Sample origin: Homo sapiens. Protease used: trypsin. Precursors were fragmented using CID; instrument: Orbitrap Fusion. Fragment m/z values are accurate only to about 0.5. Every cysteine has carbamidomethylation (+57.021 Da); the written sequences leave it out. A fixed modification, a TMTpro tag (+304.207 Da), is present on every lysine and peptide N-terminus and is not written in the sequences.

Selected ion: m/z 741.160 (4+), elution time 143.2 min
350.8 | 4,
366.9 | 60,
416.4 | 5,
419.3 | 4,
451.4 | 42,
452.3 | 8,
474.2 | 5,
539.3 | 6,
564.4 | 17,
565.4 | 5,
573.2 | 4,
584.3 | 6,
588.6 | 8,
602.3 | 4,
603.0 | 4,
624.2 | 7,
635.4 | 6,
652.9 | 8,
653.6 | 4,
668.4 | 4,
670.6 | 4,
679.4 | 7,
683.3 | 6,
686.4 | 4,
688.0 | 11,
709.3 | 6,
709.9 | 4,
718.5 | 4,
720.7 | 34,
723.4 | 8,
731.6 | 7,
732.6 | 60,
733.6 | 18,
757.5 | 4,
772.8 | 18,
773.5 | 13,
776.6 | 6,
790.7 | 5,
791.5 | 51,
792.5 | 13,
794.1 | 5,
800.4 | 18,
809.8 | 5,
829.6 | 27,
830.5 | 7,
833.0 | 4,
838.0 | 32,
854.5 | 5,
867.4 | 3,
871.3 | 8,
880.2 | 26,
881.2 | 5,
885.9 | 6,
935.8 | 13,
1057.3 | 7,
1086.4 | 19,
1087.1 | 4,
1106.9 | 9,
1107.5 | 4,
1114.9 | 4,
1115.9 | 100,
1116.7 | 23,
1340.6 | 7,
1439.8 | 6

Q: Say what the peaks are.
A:
y1 451.4
y2 564.4
y3 635.4
y4 732.6
y4 2+ 366.9
y5 2+ 416.4
y9 2+ 652.9
y17 2+ 1086.4
b1 419.3
b4 791.5
b9 2+ 688.0
b11 2+ 772.8
b12 2+ 829.6
b13 2+ 880.2
b17 2+ 1115.9
b14-H2O 2+ 935.8
b17-H2O 2+ 1106.9
y1 iso1 452.3
y2 iso1 565.4
y4 iso1 733.6
b4 iso1 792.5

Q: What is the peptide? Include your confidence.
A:
  NVCLPPEMEVALTEDQVPALK (high, 99%)

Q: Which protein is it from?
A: Microtubule-associated protein 4 (MAP4, P27816), residues 533 to 553.